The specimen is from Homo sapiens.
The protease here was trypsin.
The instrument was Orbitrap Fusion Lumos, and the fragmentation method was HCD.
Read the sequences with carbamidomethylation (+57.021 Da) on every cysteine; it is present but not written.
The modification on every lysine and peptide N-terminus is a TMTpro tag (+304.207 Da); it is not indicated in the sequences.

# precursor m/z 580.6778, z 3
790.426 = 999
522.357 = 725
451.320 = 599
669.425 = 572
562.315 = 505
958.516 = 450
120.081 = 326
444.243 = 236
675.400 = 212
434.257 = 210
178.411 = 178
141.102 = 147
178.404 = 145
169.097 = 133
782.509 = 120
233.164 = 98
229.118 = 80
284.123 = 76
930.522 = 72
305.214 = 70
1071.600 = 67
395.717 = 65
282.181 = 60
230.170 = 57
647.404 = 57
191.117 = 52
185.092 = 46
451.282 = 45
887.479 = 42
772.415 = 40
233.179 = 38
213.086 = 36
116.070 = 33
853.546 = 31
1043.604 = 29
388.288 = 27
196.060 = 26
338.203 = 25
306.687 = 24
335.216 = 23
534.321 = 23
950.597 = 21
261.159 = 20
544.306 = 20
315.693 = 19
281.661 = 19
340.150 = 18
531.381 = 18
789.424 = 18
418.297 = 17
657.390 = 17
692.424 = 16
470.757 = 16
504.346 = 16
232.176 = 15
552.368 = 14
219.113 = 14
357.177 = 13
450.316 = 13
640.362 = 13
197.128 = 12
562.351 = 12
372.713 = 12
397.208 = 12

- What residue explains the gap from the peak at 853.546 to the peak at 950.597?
  A difference of 97.051 is observed; it matches proline (P), residue mass 97.053.

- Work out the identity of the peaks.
  F immonium (120.081); int(PA-CO) (141.102); int(PA) (169.097); int(DP-CO) (185.092); int(FA-CO) (191.117); int(DP) (213.086); int(FA) (219.113); int(ID) (229.118); int(LF-CO) (233.164); int(LF) (261.159); int(PAL) (282.181); int(DPA) (284.123); cleaved tag (305.214); y3^2 (335.216); int(QID) (357.177); int(IDPA) (397.208); b1 (434.257); y1 (451.320); y2-H2O (504.346); y2 (522.357); a2 (534.321); b2-H2O (544.306); b2 (562.315); a3 (647.404); b3-H2O (657.390); y3 (669.425); b3 (675.400); b4-H2O (772.415); y4 (782.509); b4 (790.426); y5 (853.546); b5 (887.479); a6 (930.522); y6 (950.597); b6 (958.516); a7 (1043.604); b7 (1071.600)

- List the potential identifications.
  EQIDPALFAK
Estimated confidence: secure, 99%